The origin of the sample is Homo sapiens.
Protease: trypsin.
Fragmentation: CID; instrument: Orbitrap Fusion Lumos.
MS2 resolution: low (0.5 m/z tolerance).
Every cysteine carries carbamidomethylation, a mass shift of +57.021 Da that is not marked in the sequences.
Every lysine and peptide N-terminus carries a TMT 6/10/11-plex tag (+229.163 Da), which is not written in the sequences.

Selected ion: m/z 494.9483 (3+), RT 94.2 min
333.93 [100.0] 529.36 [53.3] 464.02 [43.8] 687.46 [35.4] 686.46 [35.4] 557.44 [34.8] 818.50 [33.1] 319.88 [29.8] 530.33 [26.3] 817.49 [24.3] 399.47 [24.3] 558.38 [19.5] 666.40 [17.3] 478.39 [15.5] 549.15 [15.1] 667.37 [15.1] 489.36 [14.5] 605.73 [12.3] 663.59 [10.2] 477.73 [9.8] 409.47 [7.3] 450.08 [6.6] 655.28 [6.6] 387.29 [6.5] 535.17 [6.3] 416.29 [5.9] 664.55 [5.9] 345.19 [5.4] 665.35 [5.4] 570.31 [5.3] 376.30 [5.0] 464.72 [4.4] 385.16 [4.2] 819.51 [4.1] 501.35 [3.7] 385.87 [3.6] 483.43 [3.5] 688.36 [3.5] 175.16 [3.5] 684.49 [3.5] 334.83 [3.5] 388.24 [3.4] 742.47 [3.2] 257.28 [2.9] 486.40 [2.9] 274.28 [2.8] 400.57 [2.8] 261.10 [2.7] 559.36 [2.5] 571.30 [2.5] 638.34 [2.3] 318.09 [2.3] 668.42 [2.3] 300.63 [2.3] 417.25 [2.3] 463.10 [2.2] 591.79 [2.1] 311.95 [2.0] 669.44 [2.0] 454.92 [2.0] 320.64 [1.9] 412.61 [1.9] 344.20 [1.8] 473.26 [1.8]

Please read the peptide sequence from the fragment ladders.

Since the precursor at m/z 494.9483 has charge 3+, its neutral mass is 1481.823 Da.

For the y series, read from the C-terminus and start from water plus a proton (19.018):
y1 175.16: +156.14 = R
y2 274.28: +99.12 = V
y3 387.29: +113.01 = L/I
y5 557.44: +170.15 = a gap that fits A + V, or G + L/I (order open)
y6 686.46: +129.02 = E
y7 817.49: +131.03 = M
The gap from the last y ion to the whole peptide (MH+) is 665.34, which corresponds to a gap, left open

We read the b series from the N-terminus, starting from a proton (1.007):
b1 345.19: +344.18 = D with the terminal +229.16
b2 416.29: +71.10 = A
b3 529.36: +113.07 = L/I
b4 666.40: +137.04 = H

Combined: DALHME[170.15]LVR. These steps give only the mass of each gap. Any L could be I.

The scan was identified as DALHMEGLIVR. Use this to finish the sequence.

170.15 Da is GL, whose residues add up to 170.106.
Peptide mass: 1481.823 Da (calculated).

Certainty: very high
Labelled peaks: 175.16 -> y1 | 274.28 -> y2 | 333.93 -> b4^2+ | 345.19 -> b1 | 387.29 -> y3 | 399.47 -> b5^2+ | 416.29 -> b2 | 417.25 -> b2 M+1 | 464.02 -> b6^2+ | 477.73 -> y8^2+ | 489.36 -> precursor-H2O^3+ | 501.35 -> a3 | 529.36 -> b3 | 549.15 -> b8^2+ | 557.44 -> y5 | 605.73 -> b9^2+ | 666.40 -> b4 | 686.46 -> y6 | 817.49 -> y7